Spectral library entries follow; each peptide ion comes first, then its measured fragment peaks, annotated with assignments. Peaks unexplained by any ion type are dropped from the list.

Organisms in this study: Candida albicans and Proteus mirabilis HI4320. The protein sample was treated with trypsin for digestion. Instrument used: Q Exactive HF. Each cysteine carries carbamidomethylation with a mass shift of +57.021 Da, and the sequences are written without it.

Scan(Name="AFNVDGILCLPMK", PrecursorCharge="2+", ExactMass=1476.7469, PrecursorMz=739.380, mz_array=np.array([120.081, 129.103, 130.086, 147.113, 186.124, 191.118, 201.105, 214.120, 219.113, 229.100, 262.119, 274.121, 278.153, 286.140, 333.155, 375.206, 488.288, 648.319, 761.403, 1046.530]), intensity_array=np.array([999, 75, 69, 192, 212, 511, 110, 87, 331, 82, 157, 83, 113, 103, 191, 588, 74, 91, 103, 78]), assignment=["F immonium", "y1-H2O", "y1-NH3", "y1", "internal-NV-CO", "a2", "b2-H2O", "internal-NV", "b2", "internal-PM", "internal-FN", "internal-LC", "y2", "internal-DGI", "b3", "y3", "y4", "y5", "y6", "y9"])
Reliability: 99%

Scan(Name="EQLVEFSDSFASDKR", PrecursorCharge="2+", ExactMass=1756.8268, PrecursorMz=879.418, mz_array=np.array([120.081, 175.119, 185.164, 207.112, 213.160, 229.118, 235.108, 240.097, 241.082, 258.108, 303.214, 353.181, 364.151, 371.192, 452.249, 723.380, 810.408, 815.396, 925.433, 1012.466, 1159.541, 1270.565, 1288.581, 1387.663]), intensity_array=np.array([82, 496, 186, 197, 91, 78, 352, 639, 127, 828, 999, 510, 248, 337, 74, 108, 293, 83, 123, 271, 354, 101, 390, 178]), assignment=["F immonium", "y1", "internal-LV-CO", "internal-FS-CO", "internal-LV", "internal-VE", "internal-FS", "b2-H2O", "b2-NH3", "b2", "y2", "b3-H2O", "internal-EFS", "b3", "b4-H2O", "y6", "y7", "b7-H2O", "y8", "y9", "y10", "y11-H2O", "y11", "y12"])
Reliability: 99%

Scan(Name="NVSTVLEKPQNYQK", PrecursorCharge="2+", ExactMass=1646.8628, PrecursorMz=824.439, mz_array=np.array([129.103, 130.087, 136.076, 147.113, 186.124, 214.119, 226.119, 257.162, 258.145, 270.145, 283.141, 288.156, 301.152, 340.164, 384.187, 438.233, 483.258, 503.225, 552.278, 777.389, 905.492, 1034.521, 1147.608]), intensity_array=np.array([266, 85, 90, 124, 999, 658, 121, 70, 115, 241, 123, 80, 66, 133, 229, 68, 112, 105, 126, 621, 155, 98, 165]), assignment=["y1-H2O", "y1-NH3", "Y immonium", "y1", "a2", "b2", "internal-PQ", "y2-H2O", "y2-NH3", "internal-VST-H2O", "b3-H2O", "internal-VST", "b3", "internal-PQN", "b4-H2O", "y3", "b5-H2O", "internal-PQNY", "y4", "y6", "y7", "y8", "y9"])
Reliability: 99%

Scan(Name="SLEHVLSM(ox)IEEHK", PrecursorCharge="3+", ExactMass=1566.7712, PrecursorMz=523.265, mz_array=np.array([129.102, 130.086, 147.112, 173.129, 183.113, 201.123, 266.161, 284.171, 366.177, 395.204, 396.152, 413.212, 467.225, 542.256, 566.292, 655.337, 748.400, 825.409]), intensity_array=np.array([375, 180, 276, 999, 156, 279, 198, 356, 241, 126, 119, 121, 302, 151, 266, 168, 160, 96]), assignment=["y1-H2O", "y1-NH3", "y1", "a2", "b2-H2O", "b2", "y2-H2O", "y2", "internal-EHV", "y3-H2O", "internal-EEH", "y3", "b4", "y4", "b5", "y5", "b7-H2O", "y7-CH4SO"])
Reliability: 99%